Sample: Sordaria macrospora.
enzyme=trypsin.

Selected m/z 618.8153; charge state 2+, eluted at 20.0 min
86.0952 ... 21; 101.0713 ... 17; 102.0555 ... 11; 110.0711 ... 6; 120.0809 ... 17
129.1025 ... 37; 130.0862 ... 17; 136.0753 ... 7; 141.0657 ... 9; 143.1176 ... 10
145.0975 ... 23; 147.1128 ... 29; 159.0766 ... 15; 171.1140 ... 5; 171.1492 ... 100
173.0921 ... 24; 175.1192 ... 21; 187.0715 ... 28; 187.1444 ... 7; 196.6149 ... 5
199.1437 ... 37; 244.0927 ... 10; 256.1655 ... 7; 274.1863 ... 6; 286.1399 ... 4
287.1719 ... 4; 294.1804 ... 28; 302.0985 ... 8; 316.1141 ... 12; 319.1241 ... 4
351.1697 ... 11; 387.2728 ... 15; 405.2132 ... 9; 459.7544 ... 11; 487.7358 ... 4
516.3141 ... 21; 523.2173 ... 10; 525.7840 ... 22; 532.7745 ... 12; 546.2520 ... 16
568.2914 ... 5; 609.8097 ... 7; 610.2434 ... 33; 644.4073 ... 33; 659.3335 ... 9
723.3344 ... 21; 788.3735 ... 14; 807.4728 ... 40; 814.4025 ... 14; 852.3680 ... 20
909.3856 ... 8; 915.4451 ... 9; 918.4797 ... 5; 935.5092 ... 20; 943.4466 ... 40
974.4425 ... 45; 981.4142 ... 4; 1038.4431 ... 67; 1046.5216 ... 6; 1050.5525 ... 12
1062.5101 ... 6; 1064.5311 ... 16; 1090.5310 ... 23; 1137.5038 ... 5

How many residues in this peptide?
The peptide has 10 residues.

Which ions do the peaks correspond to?
- y1 +K, 147.1128
- y2 +F, 294.1804
- y7, 935.5092
- y8 +E, 1064.5311
- y8(2+), 532.7745
- y9(2+) +A, 568.2914
- b2 +TA, 173.0921
- b7, 814.4025
- b8 +E, 943.4466
- b9 +F, 1090.5310
- y1-H2O, 129.1025
- y1-NH3, 130.0862
- y3-H2O, 405.2132
- y7-NH3, 918.4797
- y8-H2O, 1046.5216
- a2, 145.0975
- p-H2O(2+), 609.8097
- imm(L/I), 86.0952
- imm(Q), 101.0713
- imm(E), 102.0555
- imm(F), 120.0809

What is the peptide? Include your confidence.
{"TAEQLRDEFK": "99%"}

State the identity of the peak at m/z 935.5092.
m/z 935.5092 is labelled y7, which refers to the last 7 residues (QLRDEFK), charge 1+.

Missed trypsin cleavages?
Cleavage was missed after R6, for a total of 1.

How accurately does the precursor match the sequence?
Theory gives m/z 618.8146; the error is then +1.2 ppm.